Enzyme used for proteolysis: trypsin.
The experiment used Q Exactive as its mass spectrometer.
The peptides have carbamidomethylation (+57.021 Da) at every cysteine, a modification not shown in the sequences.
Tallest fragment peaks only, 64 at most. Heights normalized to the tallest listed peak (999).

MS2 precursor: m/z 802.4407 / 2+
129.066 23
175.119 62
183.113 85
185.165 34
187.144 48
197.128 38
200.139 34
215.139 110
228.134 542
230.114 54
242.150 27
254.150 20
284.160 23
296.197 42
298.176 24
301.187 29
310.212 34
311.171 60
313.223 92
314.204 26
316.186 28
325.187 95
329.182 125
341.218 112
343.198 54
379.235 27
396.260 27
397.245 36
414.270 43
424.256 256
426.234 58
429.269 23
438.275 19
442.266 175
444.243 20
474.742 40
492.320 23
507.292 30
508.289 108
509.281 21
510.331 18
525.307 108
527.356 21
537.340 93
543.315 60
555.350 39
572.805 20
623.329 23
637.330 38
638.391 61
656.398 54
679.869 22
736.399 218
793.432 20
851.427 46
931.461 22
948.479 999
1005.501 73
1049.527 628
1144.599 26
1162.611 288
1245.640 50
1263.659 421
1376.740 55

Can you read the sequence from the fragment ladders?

For precursor m/z 802.4407 and charge 2+: neutral mass 1602.867 Da.

Take water plus a proton (19.018) as the start and read the y series from the C-terminus:
y1 175.119: +156.101 = R
y? 508.289: +333.170 = unidentified residues
y? 637.330: +129.041 = E
y? 736.399: +99.069 = V
y? 851.427: +115.028 = D
y? 948.479: +97.052 = P
y? 1049.527: +101.048 = T
y? 1162.611: +113.084 = L/I
y? 1263.659: +101.048 = T
y? 1376.740: +113.081 = L/I
Last y ion to whole peptide (MH+): 227.13 = possibly A + R, or L/I + N, or Q + V

b ladder from the N-terminus, baseline proton = 1.007:
b? 129.066: +128.059 = possibly Q, or A + G
b? 228.134: +99.068 = V
b? 341.218: +113.084 = L/I
b? 442.266: +101.048 = T
b? 555.350: +113.084 = L/I
b? 656.398: +101.048 = T

Reading, N- to C-terminus: [gap 128.059]VLTLTPDVE[gap 333.170]R (unresolved stretches are given as masses). Leu and Ile weigh the same, so both are written L.

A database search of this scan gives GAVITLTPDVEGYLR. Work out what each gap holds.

- GA: calculated 128.059, observed 128.059
- GYL: calculated 333.169, observed 333.170
The whole peptide comes to 1602.862 Da, against 1602.867 measured.

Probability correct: 99%
Fragment ions: 129.066 b(2), 175.119 y(1), 187.144 int. IT-CO, 197.128 int. IT-H2O, 200.139 a(3), 215.139 int. IT, 228.134 b(3), 298.176 int. TLT-H2O, 313.223 a(4), 316.186 int. TLT, 341.218 b(4), 414.270 a(5), 424.256 b(5)-H2O, 429.269 int. ITLT, 442.266 b(5), 474.742 y(8)++, 508.289 y(4), 527.356 a(6), 537.340 b(6)-H2O, 555.350 b(6), 572.805 y(10)-H2O++, 623.329 y(11)-H2O++, 637.330 y(5), 638.391 b(7)-H2O, 656.398 b(7), 679.869 y(12)-H2O++, 736.399 y(6), 793.432 parent-H2O++, 851.427 y(7), 931.461 y(8)-NH3, 948.479 y(8), 1049.527 y(9), 1144.599 y(10)-H2O, 1162.611 y(10), 1245.640 y(11)-H2O, 1263.659 y(11), 1376.740 y(12)